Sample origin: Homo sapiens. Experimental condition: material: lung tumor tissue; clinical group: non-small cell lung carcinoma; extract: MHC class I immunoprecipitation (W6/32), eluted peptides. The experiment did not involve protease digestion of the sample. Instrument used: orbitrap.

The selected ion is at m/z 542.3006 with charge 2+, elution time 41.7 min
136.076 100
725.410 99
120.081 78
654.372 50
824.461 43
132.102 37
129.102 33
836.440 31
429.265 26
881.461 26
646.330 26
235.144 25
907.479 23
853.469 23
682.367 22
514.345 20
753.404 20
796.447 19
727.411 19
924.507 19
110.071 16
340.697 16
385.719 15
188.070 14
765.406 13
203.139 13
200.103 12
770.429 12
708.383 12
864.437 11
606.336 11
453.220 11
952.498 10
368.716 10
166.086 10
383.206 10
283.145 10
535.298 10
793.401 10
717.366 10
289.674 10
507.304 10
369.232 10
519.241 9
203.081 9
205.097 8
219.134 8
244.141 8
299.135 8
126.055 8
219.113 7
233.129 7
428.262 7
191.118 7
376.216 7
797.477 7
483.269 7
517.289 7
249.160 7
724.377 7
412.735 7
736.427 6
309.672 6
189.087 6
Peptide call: SRKYFAQAL, probability 0.99
Precursor mass error: -0.6 ppm; Explained intensity: 47%; Backbone bonds with an ion: 6 of 8; Protein: ER membrane protein complex subunit 2 (EMC2, Q15006); Location: 211-219; Species: Homo sapiens; Order taken from the database: S1-R2, K3-Y4
Peak labels: 120.081 imm(F); 132.102 y1; 136.076 imm(Y); 203.139 y2; 244.141 b2; 507.304 a4; 517.289 b4-H2O; 535.298 b4; 654.372 a5; 682.367 b5; 725.410 a6; 753.404 b6; 853.469 a7; 864.437 b7-NH3; 881.461 b7; 924.507 a8; 952.498 b8